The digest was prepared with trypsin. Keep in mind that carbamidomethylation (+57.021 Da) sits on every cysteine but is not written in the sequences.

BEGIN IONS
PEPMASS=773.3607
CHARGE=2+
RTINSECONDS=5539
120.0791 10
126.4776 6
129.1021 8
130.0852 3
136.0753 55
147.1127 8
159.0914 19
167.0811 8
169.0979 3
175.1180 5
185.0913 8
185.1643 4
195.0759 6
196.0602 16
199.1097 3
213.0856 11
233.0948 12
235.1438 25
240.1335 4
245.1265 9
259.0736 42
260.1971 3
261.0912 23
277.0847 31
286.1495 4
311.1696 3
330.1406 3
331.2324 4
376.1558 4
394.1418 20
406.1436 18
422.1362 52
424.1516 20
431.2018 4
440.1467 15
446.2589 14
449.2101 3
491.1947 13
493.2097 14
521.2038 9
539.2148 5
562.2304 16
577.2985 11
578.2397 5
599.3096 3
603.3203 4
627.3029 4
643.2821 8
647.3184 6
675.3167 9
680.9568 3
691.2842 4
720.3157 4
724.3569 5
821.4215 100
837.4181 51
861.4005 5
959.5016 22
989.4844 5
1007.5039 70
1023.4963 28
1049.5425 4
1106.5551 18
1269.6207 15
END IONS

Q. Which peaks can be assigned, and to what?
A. 120.0791 -> immonium F, 129.1021 -> y1-H2O, 130.0852 -> y1-NH3, 136.0753 -> immonium Y, 147.1127 -> y1, 159.0914 -> immonium W, 213.0856 -> b2-CH4SO, 245.1265 -> internal PF, 259.0736 -> b2-H2O, 260.1971 -> y2, 277.0847 -> b2, 331.2324 -> y3, 394.1418 -> internal FMD, 422.1362 -> b3-H2O, 440.1467 -> b3, 446.2589 -> y4, 491.1947 -> internal PFMD, 521.2038 -> b4-H2O, 539.2148 -> b4, 562.2304 -> internal PFMDA, 577.2985 -> y5, 675.3167 -> internal PFMDAL, 724.3569 -> y6, 821.4215 -> y7, 989.4844 -> y8-H2O, 1007.5039 -> y8, 1106.5551 -> y9, 1269.6207 -> y10

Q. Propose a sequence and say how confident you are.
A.
1. EM(ox)YVWPFMDALK (prob. 0.99)

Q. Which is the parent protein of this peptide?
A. beta-glucosidase (SMACR_03290, A0A8S9A298), residues 285 to 296.

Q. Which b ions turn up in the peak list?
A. b2, b3 and b4.